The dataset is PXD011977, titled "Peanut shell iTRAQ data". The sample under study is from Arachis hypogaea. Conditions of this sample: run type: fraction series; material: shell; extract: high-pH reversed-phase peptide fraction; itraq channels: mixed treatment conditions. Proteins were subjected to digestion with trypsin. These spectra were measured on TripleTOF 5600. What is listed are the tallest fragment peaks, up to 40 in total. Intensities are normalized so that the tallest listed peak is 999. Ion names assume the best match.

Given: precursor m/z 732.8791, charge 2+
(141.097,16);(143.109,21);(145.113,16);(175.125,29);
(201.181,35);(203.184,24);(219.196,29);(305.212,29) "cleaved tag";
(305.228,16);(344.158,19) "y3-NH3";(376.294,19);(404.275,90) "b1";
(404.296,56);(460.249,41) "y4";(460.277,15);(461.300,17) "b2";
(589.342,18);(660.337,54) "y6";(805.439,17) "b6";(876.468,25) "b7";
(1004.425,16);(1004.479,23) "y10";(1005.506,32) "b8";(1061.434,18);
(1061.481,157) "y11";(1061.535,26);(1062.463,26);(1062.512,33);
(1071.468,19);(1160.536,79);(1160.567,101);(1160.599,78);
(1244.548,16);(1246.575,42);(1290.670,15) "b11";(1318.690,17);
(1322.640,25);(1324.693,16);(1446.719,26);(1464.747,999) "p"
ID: (+304.21)-VGGASEAEVGER
Est. probability: 0.99
Formula: C53[13C]7H101N18[15N]O23; Calculated mass: 1463.7523 Da; Bonds covered: 6 of 11; Order not fixed by the main ion series: G3-E6, V9-E11